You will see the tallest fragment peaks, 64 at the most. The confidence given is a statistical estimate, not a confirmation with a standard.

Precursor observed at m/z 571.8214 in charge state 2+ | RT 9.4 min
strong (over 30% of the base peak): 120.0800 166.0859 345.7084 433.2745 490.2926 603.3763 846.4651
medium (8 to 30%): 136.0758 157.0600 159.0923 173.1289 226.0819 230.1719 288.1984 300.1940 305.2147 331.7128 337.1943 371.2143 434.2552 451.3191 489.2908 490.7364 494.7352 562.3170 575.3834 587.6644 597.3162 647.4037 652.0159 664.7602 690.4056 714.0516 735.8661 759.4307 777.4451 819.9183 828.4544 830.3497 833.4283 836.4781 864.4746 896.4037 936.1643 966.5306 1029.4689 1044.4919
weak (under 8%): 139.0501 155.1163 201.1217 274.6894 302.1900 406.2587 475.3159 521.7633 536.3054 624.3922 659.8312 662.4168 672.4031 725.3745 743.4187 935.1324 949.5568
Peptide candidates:
1) [TMTpro]-QGLSSSIF 99%
Modifications: a TMTpro tag on the N-terminus
Theoretical neutral mass: 1141.6304 Da
Mass error: -1.9 ppm
Explained intensity: 49%
Cleavages seen: 7 of 7
Protein match: Alpha-aminoadipic semialdehyde dehydrogenase (ALDH7A1, P49419)
Observed mass: 1141.628 Da
Peptide ends: one end was not made by the enzyme
Residues the ladder does not order: none
Explained peaks: 120.0800 is imm(F), 166.0859 is y1, 173.1289 is int. LS-28, 201.1217 is int. LS, 305.2147 is whole tag, 433.2745 is b1, 490.2926 is b2, 575.3834 is a3, 603.3763 is b3, 662.4168 is a4, 672.4031 is b4-18, 690.4056 is b4, 759.4307 is b5-18, 777.4451 is b5, 836.4781 is a6, 846.4651 is b6-18, 864.4746 is b6

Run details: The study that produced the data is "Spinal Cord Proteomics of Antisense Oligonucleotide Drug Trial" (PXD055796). The sample was obtained from Homo sapiens. Conditions of this sample: run type: fraction series; material: spinal cord tissue; extract: high-pH reversed-phase peptide fraction; fraction: 86. The digestion used trypsin. Fragmentation was carried out by HCD, with Orbitrap Astral as the instrument.